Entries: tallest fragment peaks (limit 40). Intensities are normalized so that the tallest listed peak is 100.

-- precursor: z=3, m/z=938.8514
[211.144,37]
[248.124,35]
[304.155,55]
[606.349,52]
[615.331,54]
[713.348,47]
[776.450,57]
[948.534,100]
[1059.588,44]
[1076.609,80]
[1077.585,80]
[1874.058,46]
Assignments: y6 = 606.349 | y7 +K(+42.01) = 776.450 | y9 +TA = 948.534 | y10 +Q = 1076.609 | b6 = 615.331 | y10-17 = 1059.588 | internal PL = 211.144
Peptide call: ISDSVLVDIKDTEPLIQTAK(+42.01)TTLGSK, tentative, 60%

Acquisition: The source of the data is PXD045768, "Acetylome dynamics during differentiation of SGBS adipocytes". The sample was taken from Homo sapiens. Sample details: strain: SGBS; material: differentiating adipocytes (cells); treatment: adipogenic differentiation; extract: acetyl-lysine immunoaffinity enriched peptides. Digestion of the proteins employed trypsin. The spectra were recorded on Q Exactive HF.